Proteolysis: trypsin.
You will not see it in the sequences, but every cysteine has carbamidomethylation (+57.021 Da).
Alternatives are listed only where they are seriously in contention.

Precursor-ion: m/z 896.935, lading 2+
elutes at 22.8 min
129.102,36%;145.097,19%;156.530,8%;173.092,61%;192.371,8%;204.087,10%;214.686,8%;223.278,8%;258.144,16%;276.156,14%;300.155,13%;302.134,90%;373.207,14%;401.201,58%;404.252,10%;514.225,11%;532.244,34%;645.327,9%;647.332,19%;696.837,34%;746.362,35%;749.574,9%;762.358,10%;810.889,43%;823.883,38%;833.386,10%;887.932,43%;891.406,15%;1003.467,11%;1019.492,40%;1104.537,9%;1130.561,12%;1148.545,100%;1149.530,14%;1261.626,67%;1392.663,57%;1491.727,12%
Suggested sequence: TAEVMIEKEDNEKEK (prob. 0.99)
PTMs: none
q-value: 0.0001
Residues whose order the peaks leave open: T1-A2, N11-E12
Identified fragments: 1148.545 (y9+), 302.134 (b3+), 1261.626 (y10+), 173.092 (b2+), 401.201 (b4+), 1392.663 (y11+), 887.932 (precursor-H2O++), 810.889 (y13++), 1019.492 (y8+), 823.883 (b14++), 129.102 (y1-H2O+), 746.362 (y12++), 696.837 (y11++), 532.244 (b5+), 647.332 (y5+), 145.097 (a2+), 258.144 (y2-H2O+), 891.406 (y7+), 276.156 (y2+), 373.207 (a4+), 300.155 (internal AEV), 1491.727 (y12+), 514.225 (b5-H2O+), 762.358 (y6+), 404.252 (y3+), 645.327 (b6+)